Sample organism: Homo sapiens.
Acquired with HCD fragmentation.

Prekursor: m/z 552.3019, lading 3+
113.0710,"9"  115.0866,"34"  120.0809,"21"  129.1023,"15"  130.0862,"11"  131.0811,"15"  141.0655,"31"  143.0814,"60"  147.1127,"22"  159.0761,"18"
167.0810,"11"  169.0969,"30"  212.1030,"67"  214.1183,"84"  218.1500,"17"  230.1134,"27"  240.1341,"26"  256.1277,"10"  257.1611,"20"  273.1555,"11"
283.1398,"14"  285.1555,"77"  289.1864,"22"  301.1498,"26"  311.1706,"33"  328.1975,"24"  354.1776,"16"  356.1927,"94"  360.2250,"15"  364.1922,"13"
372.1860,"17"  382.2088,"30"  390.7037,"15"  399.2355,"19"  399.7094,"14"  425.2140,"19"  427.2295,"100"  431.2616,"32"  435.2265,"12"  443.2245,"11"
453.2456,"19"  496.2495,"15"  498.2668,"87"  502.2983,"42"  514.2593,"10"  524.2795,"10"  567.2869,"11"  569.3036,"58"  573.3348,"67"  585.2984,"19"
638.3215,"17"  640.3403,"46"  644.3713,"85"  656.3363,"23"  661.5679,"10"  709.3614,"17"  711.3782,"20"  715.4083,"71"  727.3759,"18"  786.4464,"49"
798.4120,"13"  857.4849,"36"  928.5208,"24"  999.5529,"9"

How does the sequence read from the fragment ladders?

Precursor m/z 552.3019 at 3+ works out to 1653.884 Da neutral mass.

y series, C-terminal residue first, counted from water plus a proton (19.018):
y1 147.1127: +128.0949 = K
y2 218.1500: +71.0373 = A
y(n) 644.3713: +426.2213 = a stretch that the mass alone does not identify
y(n) 715.4083: +71.0370 = A
y(n) 786.4464: +71.0381 = A
y(n) 857.4849: +71.0385 = A
y(n) 928.5208: +71.0359 = A
y(n) 999.5529: +71.0321 = A
Intact peptide (MH+) less the final y ion: 655.34 = a stretch that the mass alone does not identify

The b-ion series, read from the N-terminus, with a start of 1.007 (one proton):
b(n) 143.0814: +142.0741 = maybe A + A
b(n) 230.1134: +87.0320 = S
b(n) 301.1498: +71.0364 = A
b(n) 372.1860: +71.0362 = A
b(n) 443.2245: +71.0385 = A
b(n) 514.2593: +71.0348 = A
b(n) 585.2984: +71.0391 = A
b(n) 656.3363: +71.0379 = A
b(n) 727.3759: +71.0396 = A
b(n) 798.4120: +71.0361 = A

So far the sequence reads {142.0741}SAAAAAAAAAAA{426.2213}AK, with masses in place of the unread parts.

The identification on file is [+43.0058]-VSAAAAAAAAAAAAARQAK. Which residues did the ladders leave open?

142.0741 Da is [+43.0058]-V, whose residues add up to 142.074.
426.2213 Da is AARQ, whose residues add up to 426.234.
Its calculated mass is 1653.891 Da, and the precursor gives 1653.884.

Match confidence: 90%
Ions assigned: 115.0866 is a1, 129.1023 is y1-H2O, 130.0862 is y1-NH3, 131.0811 is int. SA-CO, 141.0655 is int. SA-H2O, 143.0814 is b1, 147.1127 is y1, 159.0761 is int. SA, 212.1030 is b2-H2O, 214.1183 is int. AAA, 218.1500 is y2, 230.1134 is b2, 273.1555 is a3, 283.1398 is b3-H2O, 285.1555 is int. AAAA, 301.1498 is b3, 328.1975 is y3-H2O, 354.1776 is b4-H2O, 372.1860 is b4, 425.2140 is b5-H2O, 443.2245 is b5, 496.2495 is b6-H2O, 514.2593 is b6, 567.2869 is b7-H2O, 585.2984 is b7, 638.3215 is b8-H2O, 644.3713 is y6, 656.3363 is b8, 709.3614 is b9-H2O, 715.4083 is y7, 727.3759 is b9, 786.4464 is y8, 798.4120 is b10, 857.4849 is y9, 928.5208 is y10, 999.5529 is y11